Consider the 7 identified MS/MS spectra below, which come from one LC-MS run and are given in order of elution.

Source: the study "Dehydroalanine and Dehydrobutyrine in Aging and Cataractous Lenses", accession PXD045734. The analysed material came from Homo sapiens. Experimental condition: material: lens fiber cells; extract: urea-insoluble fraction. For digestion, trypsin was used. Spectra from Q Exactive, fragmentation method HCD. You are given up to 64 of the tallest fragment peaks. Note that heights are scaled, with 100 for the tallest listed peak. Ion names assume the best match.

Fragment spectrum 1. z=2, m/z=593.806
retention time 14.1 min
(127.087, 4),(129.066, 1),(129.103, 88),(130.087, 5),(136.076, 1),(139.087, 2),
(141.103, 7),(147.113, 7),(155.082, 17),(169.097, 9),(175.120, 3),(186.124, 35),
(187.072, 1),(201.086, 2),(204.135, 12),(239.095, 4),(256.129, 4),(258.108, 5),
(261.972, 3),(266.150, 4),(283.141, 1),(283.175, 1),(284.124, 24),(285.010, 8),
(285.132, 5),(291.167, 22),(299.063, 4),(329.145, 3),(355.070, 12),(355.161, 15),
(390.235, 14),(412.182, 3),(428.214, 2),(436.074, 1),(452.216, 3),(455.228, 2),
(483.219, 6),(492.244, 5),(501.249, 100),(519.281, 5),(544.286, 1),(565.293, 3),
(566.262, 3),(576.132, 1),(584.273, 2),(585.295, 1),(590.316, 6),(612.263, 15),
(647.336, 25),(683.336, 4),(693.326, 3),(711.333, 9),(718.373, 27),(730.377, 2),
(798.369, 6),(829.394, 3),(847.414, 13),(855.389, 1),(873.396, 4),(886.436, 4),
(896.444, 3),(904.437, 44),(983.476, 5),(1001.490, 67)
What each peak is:
147.113  y1
204.135  y2
291.167  y3
390.235  y4
519.281  y5
590.316  y6
647.336  y7
718.373  y8
847.414  y9
904.437  y10
1001.490  y11
501.249  y11^2+
565.293  y12^2+
186.124  b2
283.175  b3
896.444  b10
983.476  b11
492.244  b11^2+
129.103  y1-H2O
130.087  y1-NH3
169.097  b2-NH3
266.150  b3-NH3
452.216  b5-NH3
585.295  parent-NH3^2+
127.087  internal-PG-CO
129.066  internal-AG
155.082  internal-PG
187.072  internal-GE
201.086  internal-EA
258.108  internal-GEA
284.124  internal-PGE
329.145  internal-EAGA
355.161  internal-PGEA
412.182  internal-PGEAG
483.219  internal-PGEAGA
Proposed peptides:
1) GKPGEAGAEVSGK, 0.99
Modified residues: none; Molecular formula: C49H83N15O19; Matched intensity: 83%; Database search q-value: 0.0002; From protein: Periaxin (PRX, Q9BXM0); Position in protein: 818-830; Protein's organism: Homo sapiens; Measured neutral mass: 1185.597 Da; Stretches of unproven order: none

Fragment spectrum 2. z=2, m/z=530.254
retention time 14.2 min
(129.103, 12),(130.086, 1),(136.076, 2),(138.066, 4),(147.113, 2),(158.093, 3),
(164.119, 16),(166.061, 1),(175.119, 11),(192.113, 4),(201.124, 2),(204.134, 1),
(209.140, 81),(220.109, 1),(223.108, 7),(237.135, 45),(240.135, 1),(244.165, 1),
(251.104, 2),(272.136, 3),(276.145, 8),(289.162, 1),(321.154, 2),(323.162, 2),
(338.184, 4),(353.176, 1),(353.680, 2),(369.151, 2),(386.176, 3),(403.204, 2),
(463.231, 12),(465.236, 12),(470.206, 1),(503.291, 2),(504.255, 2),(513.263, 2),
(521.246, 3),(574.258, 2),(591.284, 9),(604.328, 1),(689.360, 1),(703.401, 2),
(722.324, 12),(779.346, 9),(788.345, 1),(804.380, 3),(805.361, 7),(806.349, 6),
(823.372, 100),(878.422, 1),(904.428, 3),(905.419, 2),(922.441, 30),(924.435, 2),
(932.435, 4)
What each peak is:
175.119  y1
289.162  y2
403.204  y3
504.255  y4
591.284  y5
722.324  y6
823.372  y7
922.441  y8
237.135  b2
338.184  b3
386.176  b7^2+
158.093  y1-NH3
272.136  y2-NH3
574.258  y5-NH3
805.361  y7-H2O
806.349  y7-NH3
904.428  y8-H2O
905.419  y8-NH3
209.140  a2
521.246  parent-H2O^2+
201.124  internal-VT
Proposed peptides:
1) HVTMSTNNR, 0.99
Modified residues: none; Molecular formula: C41H70N16O15S; Matched intensity: 72%; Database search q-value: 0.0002; From protein: Tudor domain-containing protein 7 (TDRD7, Q8NHU6); Position in protein: 180-188; Protein's organism: Homo sapiens; Measured neutral mass: 1058.493 Da; Stretches of unproven order: none

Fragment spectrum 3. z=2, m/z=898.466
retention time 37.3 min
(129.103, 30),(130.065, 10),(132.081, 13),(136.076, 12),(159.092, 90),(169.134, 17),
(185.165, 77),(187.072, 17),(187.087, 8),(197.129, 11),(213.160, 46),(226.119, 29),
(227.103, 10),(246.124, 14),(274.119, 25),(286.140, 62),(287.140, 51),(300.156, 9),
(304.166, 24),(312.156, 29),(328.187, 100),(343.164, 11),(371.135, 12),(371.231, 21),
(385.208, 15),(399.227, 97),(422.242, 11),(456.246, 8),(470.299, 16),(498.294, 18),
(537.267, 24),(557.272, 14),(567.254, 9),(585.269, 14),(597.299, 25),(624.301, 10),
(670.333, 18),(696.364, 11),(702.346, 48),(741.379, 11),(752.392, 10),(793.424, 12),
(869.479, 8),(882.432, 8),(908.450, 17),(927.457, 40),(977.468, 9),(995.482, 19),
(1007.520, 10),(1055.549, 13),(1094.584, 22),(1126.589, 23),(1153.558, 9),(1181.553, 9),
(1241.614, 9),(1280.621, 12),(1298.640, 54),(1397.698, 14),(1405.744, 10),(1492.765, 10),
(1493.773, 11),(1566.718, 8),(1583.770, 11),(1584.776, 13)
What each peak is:
304.166  y2
702.346  y6
927.457  y8
1055.549  y9
1126.589  y10
1241.614  y11
1298.640  y12
1397.698  y13
1583.770  y15
213.160  b2
328.187  b3
399.227  b4
498.294  b5
741.379  b8
869.479  b9
1094.584  b11
1405.744  b14
1492.765  b15
1280.621  y12-H2O
185.165  a2
371.231  a4
470.299  a5
169.134  internal-PV-CO
187.072  internal-DA
197.129  internal-PV
226.119  internal-PQ
246.124  internal-SW-CO
274.119  internal-SW
286.140  internal-VDA
312.156  internal-PVD
343.164  internal-DAVG
385.208  internal-VDAV
422.242  internal-PQPV
537.267  internal-PQPVD
585.269  internal-PVDSW
624.301  internal-PQPVDS
159.092  Imm-W
1493.773  b15 isotope
1584.776  y15 isotope
Proposed peptides:
1) LVDAVGDAKPQPVDSWV, 0.99
Modified residues: none; Molecular formula: C81H126N20O26; Matched intensity: 76%; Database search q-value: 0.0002; From protein: Splicing regulator ARVCF (ARVCF, O00192); Position in protein: 946-962; Protein's organism: Homo sapiens; Measured neutral mass: 1794.917 Da; Stretches of unproven order: L1-V2, P10-Q11, P12-D14, W16-V17

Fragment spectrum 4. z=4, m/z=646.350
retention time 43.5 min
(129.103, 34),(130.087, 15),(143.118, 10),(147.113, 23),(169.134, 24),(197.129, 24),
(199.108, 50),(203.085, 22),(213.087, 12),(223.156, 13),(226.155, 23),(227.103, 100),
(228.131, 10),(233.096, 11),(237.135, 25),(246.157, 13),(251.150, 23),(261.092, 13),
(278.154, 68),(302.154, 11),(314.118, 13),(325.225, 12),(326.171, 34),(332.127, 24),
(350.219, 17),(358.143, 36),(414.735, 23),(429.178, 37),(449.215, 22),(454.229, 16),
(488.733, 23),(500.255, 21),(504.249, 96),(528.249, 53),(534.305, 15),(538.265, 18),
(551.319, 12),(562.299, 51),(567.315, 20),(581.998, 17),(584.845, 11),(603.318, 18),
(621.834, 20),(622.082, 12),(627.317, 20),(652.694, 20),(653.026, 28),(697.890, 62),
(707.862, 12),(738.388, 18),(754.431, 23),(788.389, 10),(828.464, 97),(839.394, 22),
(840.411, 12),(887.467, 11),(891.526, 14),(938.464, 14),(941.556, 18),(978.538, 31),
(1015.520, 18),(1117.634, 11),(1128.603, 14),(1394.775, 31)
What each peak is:
147.113  y1
278.154  y2
504.249  y4
603.318  y5
828.464  y7
414.735  y7^2+
941.556  y8
584.845  y10^2+
1394.775  y12
697.890  y12^2+
754.431  y13^2+
581.998  y15^3+
978.538  y17^2+
652.694  y17^3+
197.129  b2
326.171  b3
528.249  b5
627.317  b6
839.394  b8
938.464  b9
538.265  b10^2+
707.862  b13^2+
129.103  y1-H2O
130.087  y1-NH3
169.134  a2
500.255  a5
199.108  internal-PE-CO
203.085  internal-MA
213.087  internal-PD
223.156  internal-HL-CO
226.155  internal-PK
227.103  internal-PE
233.096  internal-EM-CO
237.135  internal-VH
251.150  internal-HL
261.092  internal-EM
302.154  internal-MAV
314.118  internal-EMA-H2O
325.225  internal-PKV
332.127  internal-EMA
350.219  internal-VHL
358.143  internal-PEM
429.178  internal-PEMA
449.215  internal-PDVH
454.229  internal-PEVQ
551.319  internal-PKVPE
562.299  internal-PDVHL
567.315  internal-PEVQL
653.026  y17^3+ isotope
Proposed peptides:
1) VPEMAVPDVHLPEVQLPKVPEMK, 0.99
Modified residues: none; Molecular formula: C117H192N28O33S2; Matched intensity: 87%; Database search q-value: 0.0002; From protein: Periaxin (PRX, Q9BXM0); Protein's organism: Homo sapiens; Measured neutral mass: 2581.371 Da; Stretches of unproven order: V1-P2, M4-A5, P7-D8, P12-E13, V14-Q15, P17-K18, P20-E21

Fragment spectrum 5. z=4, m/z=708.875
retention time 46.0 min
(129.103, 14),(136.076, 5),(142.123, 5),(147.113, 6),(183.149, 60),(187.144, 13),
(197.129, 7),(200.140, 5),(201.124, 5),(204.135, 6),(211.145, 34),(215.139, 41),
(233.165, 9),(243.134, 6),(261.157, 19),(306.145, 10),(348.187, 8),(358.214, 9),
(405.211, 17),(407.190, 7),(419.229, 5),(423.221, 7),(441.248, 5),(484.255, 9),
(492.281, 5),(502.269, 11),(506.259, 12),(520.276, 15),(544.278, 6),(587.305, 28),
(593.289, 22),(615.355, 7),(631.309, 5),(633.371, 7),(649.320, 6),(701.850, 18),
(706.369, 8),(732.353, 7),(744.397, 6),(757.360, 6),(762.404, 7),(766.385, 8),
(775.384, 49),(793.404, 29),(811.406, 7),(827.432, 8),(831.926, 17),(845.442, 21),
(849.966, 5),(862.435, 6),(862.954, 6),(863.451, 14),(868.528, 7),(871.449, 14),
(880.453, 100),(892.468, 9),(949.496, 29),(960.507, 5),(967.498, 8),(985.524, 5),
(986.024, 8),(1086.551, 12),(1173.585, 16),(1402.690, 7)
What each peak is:
147.113  y1
204.135  y2
261.157  y3
348.187  y4
405.211  y5
506.259  y6
593.289  y7
706.369  y8
793.404  y9
892.468  y10
949.496  y11
1086.551  y12
1173.585  y13
1402.690  y15
701.850  y15^2+
775.384  y16^2+
831.926  y17^2+
880.453  y18^2+
985.524  y20^2+
215.139  b2
520.276  b5
762.404  b7
863.451  b8
960.507  b9
129.103  y1-H2O
766.385  y16-H2O^2+
871.449  y18-H2O^2+
197.129  b2-H2O
502.269  b5-H2O
615.355  b6-H2O
744.397  b7-H2O
845.442  b8-H2O
187.144  a2
492.281  a5
183.149  internal-PI-CO
201.124  internal-SL
211.145  internal-PI
243.134  internal-IE
306.145  internal-SAF
358.214  internal-PLF
407.190  internal-TSAF
419.229  internal-SAFI
986.024  y20^2+ isotope
Proposed peptides:
1) LTSAFIETPIPLFTQSHGVSLSTGSGGK, 0.99
Modified residues: none; Molecular formula: C127H202N32O41; Matched intensity: 82%; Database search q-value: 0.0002; From protein: Filensin (BFSP1, Q12934); Position in protein: 320-347; Protein's organism: Homo sapiens; Measured neutral mass: 2831.471 Da; Stretches of unproven order: L1-T2, S3-F5, I6-E7, T14-Q15

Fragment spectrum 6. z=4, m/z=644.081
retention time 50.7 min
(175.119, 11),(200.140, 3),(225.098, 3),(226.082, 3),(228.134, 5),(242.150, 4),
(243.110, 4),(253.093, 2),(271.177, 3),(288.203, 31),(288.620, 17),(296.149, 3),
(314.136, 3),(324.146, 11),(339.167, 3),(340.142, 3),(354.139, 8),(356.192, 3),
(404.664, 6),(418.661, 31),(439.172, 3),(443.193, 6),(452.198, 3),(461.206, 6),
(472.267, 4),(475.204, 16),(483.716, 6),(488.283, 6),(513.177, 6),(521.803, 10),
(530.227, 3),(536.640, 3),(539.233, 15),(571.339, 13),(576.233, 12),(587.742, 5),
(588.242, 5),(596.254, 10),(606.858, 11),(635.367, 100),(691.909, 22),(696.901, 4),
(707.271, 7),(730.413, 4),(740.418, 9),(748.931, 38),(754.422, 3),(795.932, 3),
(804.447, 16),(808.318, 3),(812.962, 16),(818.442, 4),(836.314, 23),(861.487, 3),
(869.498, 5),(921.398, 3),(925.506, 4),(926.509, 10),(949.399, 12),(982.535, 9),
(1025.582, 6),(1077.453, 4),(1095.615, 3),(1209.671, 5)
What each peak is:
175.119  y1
288.203  y2
488.283  y4
730.413  y6
472.267  y8^2+
521.803  y9^2+
571.339  y10^2+
606.858  y11^2+
635.367  y12^2+
691.909  y13^2+
748.931  y14^2+
812.962  y15^2+
869.498  y16^2+
324.146  b2
461.206  b3
576.233  b4
288.620  b4^2+
707.271  b5
354.139  b5^2+
836.314  b6
418.661  b6^2+
949.399  b7
475.204  b7^2+
1077.453  b8
539.233  b8^2+
596.254  b9^2+
271.177  y2-NH3
926.509  y8-NH3
1025.582  y9-NH3
740.418  y14-NH3^2+
804.447  y15-NH3^2+
443.193  b3-H2O
530.227  b8-H2O^2+
587.742  b9-NH3^2+
296.149  a2
808.318  a6
921.398  a7
200.140  internal-NL-CO
225.098  internal-HD-CO
228.134  internal-NL
242.150  internal-LQ
243.110  internal-QN
253.093  internal-HD
356.192  internal-LQN
439.172  internal-WHD
513.177  internal-HDME
588.242  b9-NH3^2+ isotope
Proposed peptides:
1) HWHDMELQNLGAVVGRLEAELR, 0.99
Modified residues: none; Molecular formula: C112H177N35O33S; Matched intensity: 89%; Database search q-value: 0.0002; From protein: Phakinin (BFSP2, Q13515); Position in protein: 354-375; Protein's organism: Homo sapiens; Measured neutral mass: 2572.295 Da; Stretches of unproven order: H1-W2, G15-R16, L17-E18, A19-E20

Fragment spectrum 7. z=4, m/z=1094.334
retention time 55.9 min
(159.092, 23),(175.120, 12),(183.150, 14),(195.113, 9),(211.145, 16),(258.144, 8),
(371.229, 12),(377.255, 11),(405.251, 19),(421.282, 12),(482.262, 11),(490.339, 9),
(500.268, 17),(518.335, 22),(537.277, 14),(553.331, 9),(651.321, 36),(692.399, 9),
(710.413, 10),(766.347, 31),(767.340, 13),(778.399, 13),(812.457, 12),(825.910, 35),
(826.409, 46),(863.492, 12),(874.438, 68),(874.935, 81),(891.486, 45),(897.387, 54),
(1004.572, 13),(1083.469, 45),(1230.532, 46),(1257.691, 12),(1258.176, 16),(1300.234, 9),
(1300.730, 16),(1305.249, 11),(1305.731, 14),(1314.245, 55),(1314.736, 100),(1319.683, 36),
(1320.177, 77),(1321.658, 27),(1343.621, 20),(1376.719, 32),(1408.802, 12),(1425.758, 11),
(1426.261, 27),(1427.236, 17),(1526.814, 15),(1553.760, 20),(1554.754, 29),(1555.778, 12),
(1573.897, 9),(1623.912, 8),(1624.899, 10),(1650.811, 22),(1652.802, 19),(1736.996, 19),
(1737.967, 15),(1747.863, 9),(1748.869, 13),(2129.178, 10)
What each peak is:
175.120  y1
537.277  y4
651.321  y5
766.347  y6
897.387  y7
1083.469  y8
1230.532  y9
1343.621  y10
1553.760  y12
1650.811  y13
825.910  y13^2+
1747.863  y14
874.438  y14^2+
1319.683  y22^2+
1425.758  y24^2+
258.144  b2
371.229  b3
500.268  b4
710.413  b6
1623.912  b15
812.457  b15^2+
1736.996  b16
1257.691  b23^2+
1314.245  b24^2+
482.262  b4-H2O
692.399  b6-H2O
1305.731  b24-NH3^2+
183.150  internal-PI-CO
195.113  internal-PP
211.145  internal-PI
405.251  internal-LPPP
421.282  internal-PPII
518.335  internal-PPPII
553.331  internal-PITLQ
159.092  Imm-W
826.409  y13^2+ isotope
874.935  y14^2+ isotope
1314.736  b24^2+ isotope
1320.177  y22^2+ isotope
1426.261  y24^2+ isotope
1554.754  y12 isotope
1748.869  y14 isotope
Proposed peptides:
1) EKLEPITLQSGQSLVLPC(cam)RPPIGLPPPIIFWMDNSFQR, 0.99
Modified residues: carbamidomethylation on C18; Molecular formula: C201H317N51O54S2; Matched intensity: 77%; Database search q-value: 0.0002; From protein: Neuronal cell adhesion molecule (NRCAM, Q92823); Position in protein: 150-187; Protein's organism: Homo sapiens; Measured neutral mass: 4373.307 Da; Stretches of unproven order: E1-K2, P5-I6, T7-L14, P17-G23, P27-I28, S35-Q37